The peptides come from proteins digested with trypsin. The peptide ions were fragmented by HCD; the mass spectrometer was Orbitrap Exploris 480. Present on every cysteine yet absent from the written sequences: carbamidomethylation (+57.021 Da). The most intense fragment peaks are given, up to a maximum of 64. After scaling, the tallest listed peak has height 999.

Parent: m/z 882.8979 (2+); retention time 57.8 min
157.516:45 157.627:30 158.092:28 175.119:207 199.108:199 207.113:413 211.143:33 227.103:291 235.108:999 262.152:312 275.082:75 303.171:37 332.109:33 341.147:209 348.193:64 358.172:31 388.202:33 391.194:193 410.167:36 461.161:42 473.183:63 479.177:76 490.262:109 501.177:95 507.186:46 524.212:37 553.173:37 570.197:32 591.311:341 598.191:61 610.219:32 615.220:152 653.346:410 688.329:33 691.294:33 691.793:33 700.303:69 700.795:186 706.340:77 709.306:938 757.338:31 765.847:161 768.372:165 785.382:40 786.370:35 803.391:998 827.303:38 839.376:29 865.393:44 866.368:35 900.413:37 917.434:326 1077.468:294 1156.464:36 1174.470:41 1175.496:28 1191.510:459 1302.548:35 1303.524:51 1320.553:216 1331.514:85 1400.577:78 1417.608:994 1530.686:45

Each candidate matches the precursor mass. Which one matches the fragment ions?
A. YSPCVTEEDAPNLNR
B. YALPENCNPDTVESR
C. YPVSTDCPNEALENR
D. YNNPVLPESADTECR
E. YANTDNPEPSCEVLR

B = YALPENCNPDTVESR. How many b and y ions match? 1 for A, 18 for B, 1 for C, 1 for D and 4 for E.

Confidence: firm
Assignments: y1-NH3+ (158.092), y1+ (175.119), int. PE-CO (199.108), a2+ (207.113), int. LP (211.143), int. PE (227.103), b2+ (235.108), y2+ (262.152), int. NC (275.082), int. PEN (341.147), b3+ (348.193), y3+ (391.194), y4+ (490.262), int. PENC (501.177), y5+ (591.311), int. PENCN (615.220), b6+ (688.329), y12-H2O++ (700.303), y12-NH3++ (700.795), y6+ (706.340), y12++ (709.306), y13-NH3++ (757.338), y13++ (765.847), y7-H2O+ (785.382), y7-NH3+ (786.370), y7+ (803.391), y8-NH3+ (900.413), y8+ (917.434), y9+ (1077.468), b10-H2O+ (1156.464), y10+ (1191.510), y11-H2O+ (1302.548), y11-NH3+ (1303.524), y11+ (1320.553), y12-NH3+ (1400.577), y12+ (1417.608), y13+ (1530.686)